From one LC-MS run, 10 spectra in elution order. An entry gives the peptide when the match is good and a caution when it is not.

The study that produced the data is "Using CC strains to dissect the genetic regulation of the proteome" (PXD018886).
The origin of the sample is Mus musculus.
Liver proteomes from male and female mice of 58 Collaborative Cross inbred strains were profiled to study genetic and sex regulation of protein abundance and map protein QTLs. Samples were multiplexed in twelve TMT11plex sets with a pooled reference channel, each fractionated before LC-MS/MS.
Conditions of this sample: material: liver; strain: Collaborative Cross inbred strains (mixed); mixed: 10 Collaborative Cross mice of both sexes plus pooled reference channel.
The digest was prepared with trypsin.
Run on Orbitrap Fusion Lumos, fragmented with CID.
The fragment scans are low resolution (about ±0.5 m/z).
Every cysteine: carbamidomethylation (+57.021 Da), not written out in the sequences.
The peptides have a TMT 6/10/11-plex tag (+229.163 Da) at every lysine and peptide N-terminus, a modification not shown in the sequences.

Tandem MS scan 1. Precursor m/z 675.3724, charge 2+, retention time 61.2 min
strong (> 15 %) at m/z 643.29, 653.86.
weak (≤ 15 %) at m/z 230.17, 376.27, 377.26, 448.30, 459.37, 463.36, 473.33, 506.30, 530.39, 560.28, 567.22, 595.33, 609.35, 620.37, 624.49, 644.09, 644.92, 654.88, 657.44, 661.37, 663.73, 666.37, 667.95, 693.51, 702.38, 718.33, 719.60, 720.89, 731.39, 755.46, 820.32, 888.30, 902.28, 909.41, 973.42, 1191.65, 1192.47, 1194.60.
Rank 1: FAFMTM[+15.9949]K
Probability correct: 80%
Other contenders: FAFM[+15.9949]TMK, probability 10%
Interpreted peaks under the best match:
376.27  y1 +K
973.42  y6
377.26  b1 +F
666.37  prec-H2O(2+)

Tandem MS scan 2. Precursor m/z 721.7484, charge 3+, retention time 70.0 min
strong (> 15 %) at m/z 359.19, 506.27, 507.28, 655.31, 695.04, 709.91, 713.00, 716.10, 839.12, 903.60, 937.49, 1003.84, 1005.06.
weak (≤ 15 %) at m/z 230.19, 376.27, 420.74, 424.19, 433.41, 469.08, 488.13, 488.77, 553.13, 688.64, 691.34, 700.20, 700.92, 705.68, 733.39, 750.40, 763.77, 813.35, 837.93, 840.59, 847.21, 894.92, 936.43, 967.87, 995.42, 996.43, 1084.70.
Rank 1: EEAQCLVEELKK
Probability correct: 90%
Other contenders: none close
Interpreted peaks:
376.27  y1 +K
733.39  y2 +K
553.13  y5(2+) +EEL
359.19  b1 +E
488.13  b2 +E
847.21  b5 +AQC
424.19  b5(2+) or y3(2+)

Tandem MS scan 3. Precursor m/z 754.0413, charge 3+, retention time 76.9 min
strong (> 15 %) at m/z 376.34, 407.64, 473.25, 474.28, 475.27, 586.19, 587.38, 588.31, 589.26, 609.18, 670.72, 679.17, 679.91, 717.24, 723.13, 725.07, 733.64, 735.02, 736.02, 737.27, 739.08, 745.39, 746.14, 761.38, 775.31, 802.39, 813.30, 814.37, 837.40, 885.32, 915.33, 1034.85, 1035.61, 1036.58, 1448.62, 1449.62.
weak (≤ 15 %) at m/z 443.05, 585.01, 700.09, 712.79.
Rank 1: FNEFFSQSCAPGADPK
Probability correct: 90%
Other contenders: none close
Interpreted peaks:
376.34  y1 +K
473.25  y2 +P
813.30  y6
443.05  y7(2+) +A
609.18  b8(2+)
679.91  b9-H2O(2+)
885.32  y14(2+) or b14-H2O(2+)
814.37  y6 isotope

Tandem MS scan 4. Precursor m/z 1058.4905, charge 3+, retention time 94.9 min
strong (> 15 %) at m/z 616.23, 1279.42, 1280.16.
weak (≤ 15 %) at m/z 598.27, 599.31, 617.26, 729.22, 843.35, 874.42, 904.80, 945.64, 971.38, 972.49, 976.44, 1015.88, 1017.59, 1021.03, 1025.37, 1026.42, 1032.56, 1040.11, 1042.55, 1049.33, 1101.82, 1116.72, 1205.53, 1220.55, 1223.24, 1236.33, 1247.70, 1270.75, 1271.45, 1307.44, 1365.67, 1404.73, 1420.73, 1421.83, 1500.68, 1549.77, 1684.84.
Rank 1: GMEVDIASGM[+15.9949]AIEQMCYAQNIPTQDR
Probability correct: 75%
Other contenders: GMEVDIASGMAIEQM[+15.9949]CYAQNIPTQDR, probability 20%
Interpreted peaks under the best match:
616.23  y5
729.22  y6 +I
843.35  y7 +N
971.38  y8 +Q
1042.55  y9 +A
1205.53  y10 +Y
874.42  b6
945.64  b7 +A
1032.56  b8 +S
1420.73  b12
1549.77  b13 +E
904.80  b15(2+) +QM
1101.82  b18(2+) +CYA
1223.24  b20(2+) +QN
1279.42  b21(2+) +I
598.27  y5-H2O
1270.75  b21-H2O(2+)
599.31  y5-H2O isotope
617.26  y5 isotope
972.49  y8 isotope
1421.83  b12 isotope

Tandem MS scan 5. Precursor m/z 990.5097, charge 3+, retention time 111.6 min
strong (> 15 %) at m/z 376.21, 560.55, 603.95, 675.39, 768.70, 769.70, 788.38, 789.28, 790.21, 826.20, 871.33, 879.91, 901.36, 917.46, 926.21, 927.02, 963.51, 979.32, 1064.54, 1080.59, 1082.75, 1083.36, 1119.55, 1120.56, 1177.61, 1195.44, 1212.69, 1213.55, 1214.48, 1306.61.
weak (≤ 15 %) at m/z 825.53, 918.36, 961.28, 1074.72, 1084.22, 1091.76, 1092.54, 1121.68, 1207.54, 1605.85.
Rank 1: QVM[+15.9949]ALCTYPNLLNSPSFPEDAK
Probability correct: 90%
Other contenders: none close
Interpreted peaks:
376.21  y1 +K
1119.55  y8
560.55  y8(2+)
603.95  y9(2+) +S
879.91  y14(2+)
961.28  y15(2+) +Y
1306.61  y21(2+)
675.39  b4
1212.69  b8
768.70  b11(2+) +PNL
825.53  b12(2+) +L
926.21  b14(2+) +NS
788.38  y5 or b5
1082.75  b17-H2O(2+) or y17-H2O(2+)
1091.76  y17(2+) or b17(2+)
1195.44  b8-NH3 or b19-H2O(2+)

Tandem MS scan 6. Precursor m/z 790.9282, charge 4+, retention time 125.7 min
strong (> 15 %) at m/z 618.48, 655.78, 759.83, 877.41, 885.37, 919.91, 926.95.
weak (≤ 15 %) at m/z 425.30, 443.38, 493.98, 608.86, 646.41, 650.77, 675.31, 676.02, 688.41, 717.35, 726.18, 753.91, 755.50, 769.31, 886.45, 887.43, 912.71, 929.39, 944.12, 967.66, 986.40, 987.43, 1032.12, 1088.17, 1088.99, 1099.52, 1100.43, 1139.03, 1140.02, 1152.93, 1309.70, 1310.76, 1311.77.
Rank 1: GTVIDVDHGIICENVPIITPAGEVVASR
Probability correct: 90%
Other contenders: none close
Interpreted peaks:
717.35  y7
885.37  y9 +PA
443.38  y9(2+)
986.40  y10 +T
1099.52  y11 +I
1309.70  y13 +PI
655.78  y13(2+)
929.39  b7
675.31  b11(2+)
755.50  b12(2+) +C
877.41  b14(2+) +EN
926.95  b15(2+) +V
1088.17  b18(2+) +PII
1100.43  y11 isotope

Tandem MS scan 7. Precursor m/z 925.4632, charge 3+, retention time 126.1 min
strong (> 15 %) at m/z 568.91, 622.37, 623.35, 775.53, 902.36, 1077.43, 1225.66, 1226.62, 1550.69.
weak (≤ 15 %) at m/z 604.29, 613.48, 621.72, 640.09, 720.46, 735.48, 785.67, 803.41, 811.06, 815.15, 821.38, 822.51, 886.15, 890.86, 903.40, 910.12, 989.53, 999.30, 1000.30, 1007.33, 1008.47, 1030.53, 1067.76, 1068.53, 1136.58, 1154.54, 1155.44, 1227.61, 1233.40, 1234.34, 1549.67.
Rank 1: YVDLTVSFAPDADGDEDLPGPPVR
Probability correct: 90%
Other contenders: none close
Interpreted peaks:
622.37  y6
735.48  y7 +L
1549.67  y15
775.53  y15(2+)
811.06  y16(2+) +A
720.46  b4
821.38  b5 +T
1225.66  b9
613.48  b9(2+)
1077.43  b18(2+)
604.29  y6-H2O
989.53  b7-H2O
1136.58  b8-H2O
1154.54  b8 or b20(2+)
623.35  y6 isotope
822.51  b5 isotope
1226.62  b9 isotope

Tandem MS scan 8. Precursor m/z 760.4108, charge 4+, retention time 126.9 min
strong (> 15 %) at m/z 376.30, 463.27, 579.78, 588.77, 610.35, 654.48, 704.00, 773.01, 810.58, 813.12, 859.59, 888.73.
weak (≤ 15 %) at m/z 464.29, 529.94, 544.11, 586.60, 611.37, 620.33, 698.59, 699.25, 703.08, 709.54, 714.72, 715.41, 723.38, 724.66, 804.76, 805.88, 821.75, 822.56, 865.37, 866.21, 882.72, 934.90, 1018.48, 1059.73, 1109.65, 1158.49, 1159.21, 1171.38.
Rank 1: STTTPVNQIQETISNNCVVIFSK
Probability correct: 90%
Other contenders: none close
Interpreted peaks:
376.30  y1 +K
463.27  y2 +S
610.35  y3 +F
723.38  y4 +I
822.56  y5 +V
620.33  b4
586.60  b9(2+)
821.75  b13(2+)
865.37  b14(2+) +S
1059.73  b17(2+) +NNC
1158.49  b19(2+) +VV
813.12  b13-H2O(2+)
699.25  y10(2+) or b5-H2O
464.29  y2 isotope
611.37  y3 isotope

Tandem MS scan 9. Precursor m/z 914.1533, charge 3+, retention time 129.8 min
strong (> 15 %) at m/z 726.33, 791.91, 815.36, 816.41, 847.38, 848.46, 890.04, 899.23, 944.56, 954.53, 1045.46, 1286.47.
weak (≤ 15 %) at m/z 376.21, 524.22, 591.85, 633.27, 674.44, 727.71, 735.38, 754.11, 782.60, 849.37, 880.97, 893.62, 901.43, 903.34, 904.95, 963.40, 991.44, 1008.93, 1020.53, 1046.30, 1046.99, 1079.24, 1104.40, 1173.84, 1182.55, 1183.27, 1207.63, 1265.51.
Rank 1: APPEGDSDLATWLLTEPDVQK
Probability correct: 90%
Other contenders: none close
Interpreted peaks:
376.21  y1 +K
815.36  y5
944.56  y6 +E
1045.46  y7 +T
1182.55  b10
591.85  b10(2+)
735.38  b12(2+) +TW
791.91  b13(2+) +L
899.23  b15(2+) +LT
963.40  b16(2+) +E
1183.27  b20(2+)
1265.51  b11-H2O
633.27  b11-H2O(2+)
726.33  b12-H2O(2+)
890.04  b15-H2O(2+)
954.53  b16-H2O(2+)
816.41  y5 isotope
1046.30  y7 isotope

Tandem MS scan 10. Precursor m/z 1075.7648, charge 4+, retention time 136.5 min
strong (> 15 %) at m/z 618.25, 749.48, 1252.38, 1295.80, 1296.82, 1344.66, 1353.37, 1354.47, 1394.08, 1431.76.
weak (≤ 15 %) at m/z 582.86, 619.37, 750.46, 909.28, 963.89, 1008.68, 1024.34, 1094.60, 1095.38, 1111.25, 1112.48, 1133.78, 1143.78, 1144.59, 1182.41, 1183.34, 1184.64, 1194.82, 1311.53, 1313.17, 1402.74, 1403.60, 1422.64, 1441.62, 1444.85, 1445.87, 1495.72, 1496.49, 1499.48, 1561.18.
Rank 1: FLQMCDSAEEGVDSDTVNM[+15.9949]FVVHPTTPAQYFHLLR
Probability correct: 90%
Other contenders: none close
Interpreted peaks:
1144.59  y9
1143.78  y19(2+)
1495.72  y26(2+)
1184.64  y31(3+)
618.25  b3 +FLQ
909.28  b5 +MC
1024.34  b6 +D
1111.25  b7 +S
1182.41  b8 +A
1311.53  b9 +E
1422.64  b10-H2O
1252.38  b20-H2O(2+)
749.48  b4 or b11(2+)
619.37  b3 isotope